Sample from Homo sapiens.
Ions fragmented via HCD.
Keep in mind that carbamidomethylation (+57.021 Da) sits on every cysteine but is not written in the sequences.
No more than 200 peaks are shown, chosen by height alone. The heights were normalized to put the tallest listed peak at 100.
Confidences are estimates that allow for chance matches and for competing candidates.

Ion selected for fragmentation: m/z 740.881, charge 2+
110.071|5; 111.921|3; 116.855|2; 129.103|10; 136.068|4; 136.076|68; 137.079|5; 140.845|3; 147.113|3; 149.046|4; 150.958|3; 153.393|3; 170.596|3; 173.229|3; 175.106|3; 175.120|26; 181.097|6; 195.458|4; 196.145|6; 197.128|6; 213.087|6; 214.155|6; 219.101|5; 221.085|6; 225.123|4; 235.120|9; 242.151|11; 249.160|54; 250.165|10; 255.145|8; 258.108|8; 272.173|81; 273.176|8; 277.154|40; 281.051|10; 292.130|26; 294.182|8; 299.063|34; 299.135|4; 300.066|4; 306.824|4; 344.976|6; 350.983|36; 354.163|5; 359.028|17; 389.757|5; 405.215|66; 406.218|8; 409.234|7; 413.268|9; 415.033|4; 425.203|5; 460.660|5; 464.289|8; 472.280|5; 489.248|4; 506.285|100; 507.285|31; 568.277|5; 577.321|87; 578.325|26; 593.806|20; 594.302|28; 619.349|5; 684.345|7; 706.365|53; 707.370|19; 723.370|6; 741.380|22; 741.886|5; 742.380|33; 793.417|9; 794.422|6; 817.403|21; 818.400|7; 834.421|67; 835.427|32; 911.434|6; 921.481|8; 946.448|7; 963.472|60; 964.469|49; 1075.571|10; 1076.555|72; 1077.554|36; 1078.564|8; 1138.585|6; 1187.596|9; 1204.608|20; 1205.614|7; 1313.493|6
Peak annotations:
mz,ion
175.120,y1+
272.173,y2+
409.234,y3+
506.285,y4+
577.321,y5+
706.365,y6+
834.421,y7+
963.472,y8+
1076.555,y9+
1204.608,y10+
684.345,y11++
277.154,b2+
405.215,b3+
255.145,y2-NH3+
817.403,y7-NH3+
946.448,y8-NH3+
1187.596,y10-NH3+
593.806,y10-H2O++
594.302,y10-NH3++
249.160,a2+
214.155,internal QL-CO
235.120,internal PH
242.151,internal QL
258.108,internal Q(+0.98)Q
292.130,internal YQ
110.071,imm. H
136.076,imm. Y
137.079,imm. Y isotope
250.165,a2+ isotope
273.176,y2+ isotope
406.218,b3+ isotope
507.285,y4+ isotope
578.325,y5+ isotope
707.370,y6+ isotope
818.400,y7-NH3+ isotope
835.427,y7+ isotope
964.469,y8+ isotope
1077.554,y9+ isotope
1078.564,y9+ 2nd isotope
1205.614,y10+ isotope
Proposed sequence: LYQLQ(+0.98)QEAPHPR (secure)
Modifications: deamidation on Q5
Elemental formula: C66H101N19O20
Intensity explained: 76%
Cleavages seen: 11 of 11
Protein match: N-chimaerin (CHN1, P15882)
Organism: Homo sapiens
Precursor neutral mass: 1479.747 Da
Order taken from the database: none